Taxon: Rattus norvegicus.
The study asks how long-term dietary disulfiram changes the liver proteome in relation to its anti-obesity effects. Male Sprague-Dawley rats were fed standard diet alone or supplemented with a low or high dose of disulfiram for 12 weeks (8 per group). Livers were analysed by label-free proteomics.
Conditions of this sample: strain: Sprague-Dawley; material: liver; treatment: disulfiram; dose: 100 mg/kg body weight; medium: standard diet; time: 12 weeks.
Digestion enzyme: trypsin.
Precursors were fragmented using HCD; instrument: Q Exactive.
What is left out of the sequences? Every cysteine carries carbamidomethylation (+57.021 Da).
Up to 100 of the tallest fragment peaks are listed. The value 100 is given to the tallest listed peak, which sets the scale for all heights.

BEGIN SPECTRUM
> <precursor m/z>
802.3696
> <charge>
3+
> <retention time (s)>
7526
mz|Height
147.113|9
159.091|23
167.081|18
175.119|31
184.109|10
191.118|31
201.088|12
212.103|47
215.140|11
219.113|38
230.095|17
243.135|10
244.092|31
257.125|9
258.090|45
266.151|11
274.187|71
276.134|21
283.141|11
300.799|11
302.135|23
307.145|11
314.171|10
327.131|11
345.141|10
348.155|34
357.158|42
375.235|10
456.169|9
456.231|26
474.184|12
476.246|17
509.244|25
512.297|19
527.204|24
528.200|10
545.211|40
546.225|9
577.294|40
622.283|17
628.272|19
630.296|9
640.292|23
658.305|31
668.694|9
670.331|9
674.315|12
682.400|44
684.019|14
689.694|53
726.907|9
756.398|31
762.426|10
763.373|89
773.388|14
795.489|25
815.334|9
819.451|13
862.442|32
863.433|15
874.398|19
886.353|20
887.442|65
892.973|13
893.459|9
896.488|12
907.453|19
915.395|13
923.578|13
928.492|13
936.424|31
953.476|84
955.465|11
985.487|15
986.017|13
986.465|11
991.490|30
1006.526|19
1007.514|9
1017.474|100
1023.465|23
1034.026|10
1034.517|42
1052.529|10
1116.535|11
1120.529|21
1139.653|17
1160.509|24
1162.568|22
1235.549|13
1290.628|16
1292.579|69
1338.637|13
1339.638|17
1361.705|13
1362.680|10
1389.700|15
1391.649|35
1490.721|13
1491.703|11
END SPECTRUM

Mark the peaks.
imm. W at 159.09, y(1) at 175.12, b(2) at 244.09, y(2) at 274.19, int. TEA at 302.14, int. EAI at 314.17, b(3)-H2O at 327.13, b(3) at 345.14, int. PCV at 357.16, b(4)-H2O at 456.17, int. PCVV at 456.23, b(4) at 474.18, y(4) at 476.25, b(5)-H2O at 527.20, b(5)-NH3 at 528.20, y(5) at 577.29, int. PCVVGD at 628.27, b(6)-H2O at 640.29, b(6) at 658.31, y(6) at 763.37, y(7) at 862.44, y(15)++ at 874.40, b(8) at 915.40, y(8) at 991.49, y(9) at 1120.53, y(10) at 1235.55, y(11) at 1292.58, y(12) at 1391.65, y(13) at 1490.72

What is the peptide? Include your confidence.
DQTEAIPCVVGDEEVWTSDVR
Confidence in the match: 0.99